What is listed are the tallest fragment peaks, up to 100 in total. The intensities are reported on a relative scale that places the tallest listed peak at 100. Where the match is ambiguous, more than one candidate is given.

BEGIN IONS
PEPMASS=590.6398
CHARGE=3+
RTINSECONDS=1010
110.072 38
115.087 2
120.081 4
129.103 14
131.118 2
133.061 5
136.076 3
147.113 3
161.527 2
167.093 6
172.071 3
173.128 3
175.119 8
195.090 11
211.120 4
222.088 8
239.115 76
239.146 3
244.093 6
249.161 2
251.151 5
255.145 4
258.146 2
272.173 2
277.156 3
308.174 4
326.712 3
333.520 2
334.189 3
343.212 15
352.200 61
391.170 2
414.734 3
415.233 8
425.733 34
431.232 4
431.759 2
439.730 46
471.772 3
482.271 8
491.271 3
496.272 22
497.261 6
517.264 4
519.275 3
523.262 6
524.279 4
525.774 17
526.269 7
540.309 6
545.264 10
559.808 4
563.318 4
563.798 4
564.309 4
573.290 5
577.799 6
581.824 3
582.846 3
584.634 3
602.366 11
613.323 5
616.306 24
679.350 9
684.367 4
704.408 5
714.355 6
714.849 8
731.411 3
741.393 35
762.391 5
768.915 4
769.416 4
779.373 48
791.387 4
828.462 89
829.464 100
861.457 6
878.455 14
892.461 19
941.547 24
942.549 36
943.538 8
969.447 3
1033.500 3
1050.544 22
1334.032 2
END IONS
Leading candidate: LRDEGIGHLYASDAPR, probability 0.99
Modifications: none
Molecular formula: C76H120N24O25
Calculated monoisotopic mass: 1768.8856 Da
Explained intensity: 30%
Bond coverage: 9 of 15
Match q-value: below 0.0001
Source protein: Histidine phosphatase superfamily (DEACI_1927, A0A8S0VWV4)
Location: 79-94
Species: Acididesulfobacillus acetoxydans
Observed mass: 1768.898 Da
Order not shown by the fragments: L1-I6, S12-D13
Fragment matches: 110.072 imm(H) | 136.076 imm(Y) | 175.119 y1 | 255.145 y2-NH3 | 272.173 y2 | 308.174 int IGH | 343.212 y3 | 439.730 b8 2+ | 496.272 b9 2+ | 545.264 y5 | 577.799 b10 2+ | 584.634 prec-H2O 3+ | 613.323 b11 2+ | 616.306 y6 | 684.367 b6 | 714.355 b13 2+ | 741.393 b7 | 779.373 y7 | 878.455 b8 | 892.461 y8
Probably co-isolated: THLPEGVLTGR (2+), giving 239.115 b2 | 352.200 b3 | 602.366 y6 | 731.411 y7 | 828.462 y8 | 941.547 y9

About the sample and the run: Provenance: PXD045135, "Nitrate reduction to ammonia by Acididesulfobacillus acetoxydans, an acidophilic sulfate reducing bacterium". Species: Acididesulfobacillus acetoxydans. Sample details: strain: DSM 29876; material: cells; medium: anoxic basal medium with glycerol and yeast extract; time: mid-exponential phase; treatment: sulfate as electron acceptor (20 mM sulfate). The peptides come from proteins digested with trypsin. MS instrument: Orbitrap Exploris 480 | fragmentation: HCD.